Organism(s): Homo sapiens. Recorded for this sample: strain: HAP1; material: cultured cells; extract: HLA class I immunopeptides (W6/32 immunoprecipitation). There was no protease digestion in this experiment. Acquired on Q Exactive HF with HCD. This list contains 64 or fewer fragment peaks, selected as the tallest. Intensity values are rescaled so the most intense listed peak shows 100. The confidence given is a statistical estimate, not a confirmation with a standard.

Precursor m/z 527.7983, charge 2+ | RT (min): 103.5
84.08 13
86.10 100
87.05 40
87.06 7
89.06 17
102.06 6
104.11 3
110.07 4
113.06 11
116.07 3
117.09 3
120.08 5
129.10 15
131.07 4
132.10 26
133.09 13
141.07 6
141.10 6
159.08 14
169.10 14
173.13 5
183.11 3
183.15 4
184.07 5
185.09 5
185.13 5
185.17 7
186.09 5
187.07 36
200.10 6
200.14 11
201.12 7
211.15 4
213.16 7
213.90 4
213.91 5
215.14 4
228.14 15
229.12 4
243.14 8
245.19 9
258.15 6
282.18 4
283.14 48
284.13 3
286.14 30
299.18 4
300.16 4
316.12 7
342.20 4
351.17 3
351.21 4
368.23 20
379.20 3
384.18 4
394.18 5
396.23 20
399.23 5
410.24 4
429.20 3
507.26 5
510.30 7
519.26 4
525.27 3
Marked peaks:
  132.10 y1 +L
  245.19 y2 +L
  187.07 b2 +GE
  286.14 b3 +V
  399.23 b4 +L
  342.20 y3-NH3
  510.30 y5-NH3
  159.08 a2
  258.15 a3
  283.14 int PAN
  299.18 int ANL
  396.23 int PANL
  86.10 immonium L/I
  87.06 immonium N
  102.06 immonium E
Rank 1: GEVLEPANLL
P(correct): 99%
Modifications: none; Elemental formula: C47H79N11O16; Share of listed intensity explained: 48%; Species: Homo sapiens; Precursor neutral mass: 1053.582 Da; Residues whose order the peaks leave open: G1-E2, E5-N8